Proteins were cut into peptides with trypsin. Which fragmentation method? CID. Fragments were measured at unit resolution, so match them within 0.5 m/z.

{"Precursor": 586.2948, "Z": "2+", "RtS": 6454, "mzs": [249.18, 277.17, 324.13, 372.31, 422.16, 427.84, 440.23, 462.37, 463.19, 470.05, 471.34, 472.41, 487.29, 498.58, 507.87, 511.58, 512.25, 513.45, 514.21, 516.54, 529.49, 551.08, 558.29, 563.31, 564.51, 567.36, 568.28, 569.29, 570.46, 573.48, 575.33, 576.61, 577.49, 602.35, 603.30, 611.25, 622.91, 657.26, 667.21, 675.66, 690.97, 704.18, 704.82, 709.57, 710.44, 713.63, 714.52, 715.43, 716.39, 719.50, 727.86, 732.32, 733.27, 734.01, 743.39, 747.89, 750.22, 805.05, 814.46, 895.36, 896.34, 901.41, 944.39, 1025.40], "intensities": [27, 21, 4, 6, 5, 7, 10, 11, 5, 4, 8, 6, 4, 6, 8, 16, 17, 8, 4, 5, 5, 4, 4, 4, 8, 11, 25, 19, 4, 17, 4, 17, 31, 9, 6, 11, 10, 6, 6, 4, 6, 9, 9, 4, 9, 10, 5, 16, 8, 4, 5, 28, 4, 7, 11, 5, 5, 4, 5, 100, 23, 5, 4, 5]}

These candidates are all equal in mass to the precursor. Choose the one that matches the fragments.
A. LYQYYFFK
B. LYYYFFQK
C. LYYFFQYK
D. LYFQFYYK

Choice B (LYYYFFQK).

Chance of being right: 99%
What each peak is: 569.29 [y4], 732.32 [y5], 895.36 [y6], 277.17 [b2], 440.23 [b3], 603.30 [b4], 1025.40 [b7], 249.18 [a2], 577.49 [precursor-H2O²⁺], 570.46 [y4+i], 733.27 [y5+i], 896.34 [y6+i]